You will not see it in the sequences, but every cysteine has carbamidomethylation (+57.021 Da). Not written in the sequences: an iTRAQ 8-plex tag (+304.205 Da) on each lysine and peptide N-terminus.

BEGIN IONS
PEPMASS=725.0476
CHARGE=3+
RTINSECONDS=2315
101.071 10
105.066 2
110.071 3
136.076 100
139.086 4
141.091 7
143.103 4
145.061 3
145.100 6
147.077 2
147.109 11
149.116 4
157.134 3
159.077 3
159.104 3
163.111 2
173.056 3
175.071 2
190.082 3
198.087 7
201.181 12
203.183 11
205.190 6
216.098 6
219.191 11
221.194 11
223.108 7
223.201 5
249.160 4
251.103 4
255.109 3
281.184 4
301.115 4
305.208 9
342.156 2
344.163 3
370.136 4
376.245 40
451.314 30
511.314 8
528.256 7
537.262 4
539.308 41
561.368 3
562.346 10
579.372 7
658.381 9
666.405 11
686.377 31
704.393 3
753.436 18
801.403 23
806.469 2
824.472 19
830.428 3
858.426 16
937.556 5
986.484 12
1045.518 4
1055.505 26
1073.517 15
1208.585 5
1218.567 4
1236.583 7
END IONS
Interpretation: AYFN[Deamidated]GQSYIASSQK
Confidence in the match: 99%
Modified residues: deamidation on N4; Molecular formula: C84[13C]14H149N23[15N]2O30; Theoretical neutral mass: 2172.1313 Da; Bond coverage: 13 of 13; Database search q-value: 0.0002; Protein: Laminin subunit alpha-4 (LAMA4, A0A452FAG1); Protein's organism: Capra hircus; Stretches of unproven order: none
Annotation: y1 (451.314), y2 (579.372), y3 (666.405), y4 (753.436), y5 (824.472), y6 (937.556), b1 (376.245), b2 (539.308), b3 (686.377), b4 (801.403), b5 (858.426), b6 (986.484), b7 (1073.517), b8 (1236.583), y2-NH3 (562.346), y5-H2O (806.469), b7-H2O (1055.505), b8-H2O (1218.567), a2 (511.314), a3 (658.381), a5 (830.428), a7 (1045.518), a8 (1208.585), internal-N[Deamidated]G-CO (145.061), internal-SS-CO (147.077), internal-AS (159.077), internal-N[Deamidated]G (173.056), internal-SS (175.071), internal-QS-H2O (198.087), internal-QS (216.098), internal-SY-CO (223.108), internal-SY (251.103), internal-N[Deamidated]GQ (301.115), Imm-Q (101.071), Imm-Y (136.076), cleaved tag (305.208)

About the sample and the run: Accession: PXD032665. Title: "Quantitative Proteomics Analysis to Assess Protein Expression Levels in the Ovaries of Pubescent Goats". The sample originates from Capra hircus. Conditions of this sample: strain: Anhui white goat; material: ovary; itraq mix: prepubertal and pubertal ovaries. enzyme=trypsin. Mass spectrometer used: Q Exactive HF.